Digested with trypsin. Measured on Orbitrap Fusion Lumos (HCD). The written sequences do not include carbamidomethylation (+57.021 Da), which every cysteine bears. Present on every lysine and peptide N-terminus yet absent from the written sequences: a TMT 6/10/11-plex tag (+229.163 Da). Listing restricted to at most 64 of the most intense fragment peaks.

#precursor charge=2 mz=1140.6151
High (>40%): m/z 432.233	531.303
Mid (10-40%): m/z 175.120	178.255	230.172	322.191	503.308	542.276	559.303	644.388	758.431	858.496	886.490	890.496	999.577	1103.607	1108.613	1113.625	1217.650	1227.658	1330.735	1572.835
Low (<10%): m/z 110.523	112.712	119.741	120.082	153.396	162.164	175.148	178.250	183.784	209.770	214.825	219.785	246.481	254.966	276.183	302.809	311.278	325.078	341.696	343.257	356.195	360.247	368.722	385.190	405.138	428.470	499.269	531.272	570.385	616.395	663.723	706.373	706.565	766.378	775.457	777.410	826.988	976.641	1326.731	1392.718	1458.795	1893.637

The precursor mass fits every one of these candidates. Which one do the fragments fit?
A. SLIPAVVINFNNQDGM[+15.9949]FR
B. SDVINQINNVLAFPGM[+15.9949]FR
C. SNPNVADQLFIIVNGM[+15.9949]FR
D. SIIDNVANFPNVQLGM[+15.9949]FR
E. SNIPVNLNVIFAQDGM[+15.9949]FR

B, namely SDVINQINNVLAFPGM[+15.9949]FR. The b and y ions that match come to 2 for A, 11 for B, 2 for C, 2 for D and 2 for E.

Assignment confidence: high, 99%
What each peak is: 120.082: immonium F, 175.120: y1, 230.172: tag ion, 322.191: y2, 356.195: int. INQ, 432.233: b2, 503.308: a3, 531.303: b3, 559.303: y5-CH4SO, 616.395: a4, 644.388: b4, 706.373: y6-CH4SO, 758.431: b5, 777.410: y7-CH4SO, 858.496: a6, 886.490: b6, 890.496: y8-CH4SO, 999.577: b7, 1103.607: y10-CH4SO, 1108.613: p-CH4SO++, 1113.625: b8, 1217.650: y11-CH4SO, 1227.658: b9, 1326.731: b10, 1330.735: y12-CH4SO, 1458.795: y13-CH4SO, 1572.835: y14-CH4SO